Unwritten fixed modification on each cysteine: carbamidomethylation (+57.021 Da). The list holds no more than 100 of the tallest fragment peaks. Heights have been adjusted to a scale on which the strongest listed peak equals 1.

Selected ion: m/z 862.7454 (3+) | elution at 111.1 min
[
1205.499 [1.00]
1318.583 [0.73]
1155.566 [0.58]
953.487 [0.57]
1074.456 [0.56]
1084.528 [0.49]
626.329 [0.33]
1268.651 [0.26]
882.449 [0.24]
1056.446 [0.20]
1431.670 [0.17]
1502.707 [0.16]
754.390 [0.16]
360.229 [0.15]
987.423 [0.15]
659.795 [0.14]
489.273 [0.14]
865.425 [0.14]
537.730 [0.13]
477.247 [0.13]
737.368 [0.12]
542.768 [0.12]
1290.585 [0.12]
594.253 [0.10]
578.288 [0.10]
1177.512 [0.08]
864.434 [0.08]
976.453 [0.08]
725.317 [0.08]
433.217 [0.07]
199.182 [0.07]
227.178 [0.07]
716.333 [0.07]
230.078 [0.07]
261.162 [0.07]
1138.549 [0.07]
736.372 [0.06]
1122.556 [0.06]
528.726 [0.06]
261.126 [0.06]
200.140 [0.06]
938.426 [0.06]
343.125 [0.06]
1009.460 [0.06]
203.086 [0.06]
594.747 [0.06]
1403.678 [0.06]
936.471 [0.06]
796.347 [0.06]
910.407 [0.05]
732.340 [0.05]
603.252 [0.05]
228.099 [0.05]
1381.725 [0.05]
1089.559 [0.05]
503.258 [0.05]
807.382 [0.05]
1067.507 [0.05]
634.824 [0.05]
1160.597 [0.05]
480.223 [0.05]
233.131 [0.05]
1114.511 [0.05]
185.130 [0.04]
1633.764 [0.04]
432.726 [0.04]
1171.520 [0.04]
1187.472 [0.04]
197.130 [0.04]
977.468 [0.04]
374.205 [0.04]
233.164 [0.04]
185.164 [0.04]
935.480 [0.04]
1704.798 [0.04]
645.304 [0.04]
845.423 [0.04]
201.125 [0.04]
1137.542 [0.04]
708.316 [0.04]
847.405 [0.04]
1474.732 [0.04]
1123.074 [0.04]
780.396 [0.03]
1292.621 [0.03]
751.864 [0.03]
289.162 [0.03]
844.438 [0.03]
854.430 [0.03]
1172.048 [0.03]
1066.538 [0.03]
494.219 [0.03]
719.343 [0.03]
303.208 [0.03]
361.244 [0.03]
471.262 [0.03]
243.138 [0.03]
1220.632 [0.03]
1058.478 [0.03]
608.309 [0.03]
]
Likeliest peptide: (ac)-ANDPERFDSMLLAMAQQHEGGVK
Reliability: 0.99
Lower-ranked matches: none found
Formula: C109H172N32O37S2
Monoisotopic mass: 2585.2003 Da
Precursor error: +5.5 ppm
Cleavages seen: 15 of 22
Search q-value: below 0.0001
Taxon: Bombyx mori
Order not fixed by the main ion series: A1-N2, P4-D8, G21-K23
Annotation: y3+ = 303.208, y4+ = 360.229, y5+ = 489.273, y6+ = 626.329, y7+ = 754.390, y8+ = 882.449, y9+ = 953.487, y9++ = 477.247, y10+ = 1084.528, y10++ = 542.768, y11+ = 1155.566, y11++ = 578.288, y12+ = 1268.651, y12++ = 634.824, y13+ = 1381.725, y20++ = 1122.556, b2+ = 228.099, b3+ = 343.125, b8+ = 987.423, b8++ = 494.219, b9+ = 1074.456, b9++ = 537.730, b10+ = 1205.499, b10++ = 603.252, b11+ = 1318.583, b11++ = 659.795, b12+ = 1431.670, b12++ = 716.333, b13+ = 1502.707, b13++ = 751.864, b15+ = 1704.798, y5-H2O+ = 471.262, y7-H2O+ = 736.372, y7-NH3+ = 737.368, y8-H2O+ = 864.434, y8-NH3+ = 865.425, y8-H2O++ = 432.726, y8-NH3++ = 433.217, y9-H2O+ = 935.480, y10-NH3+ = 1067.507, y11-NH3+ = 1138.549, b9-H2O+ = 1056.446, b9-H2O++ = 528.726, b10-H2O++ = 594.253, a11+ = 1290.585, a12+ = 1403.678, int(LA) = 185.130, int(LL-CO) = 199.182, int(AM) = 203.086, int(LL) = 227.178, int(ND) = 230.078, int(PERFD) = 645.304, int(PERFDS) = 732.340

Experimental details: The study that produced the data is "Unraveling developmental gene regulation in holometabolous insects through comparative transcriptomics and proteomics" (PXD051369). Sample organism: Bombyx mori. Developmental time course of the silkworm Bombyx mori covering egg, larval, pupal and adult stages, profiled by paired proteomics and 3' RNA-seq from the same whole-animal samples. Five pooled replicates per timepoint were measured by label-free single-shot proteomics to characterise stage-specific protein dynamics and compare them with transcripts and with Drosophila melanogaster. Sample details: material: whole animal; time: egg, freshly laid (white); stage: egg. Digested with trypsin. MS/MS on Orbitrap Exploris 480, fragmentation by HCD.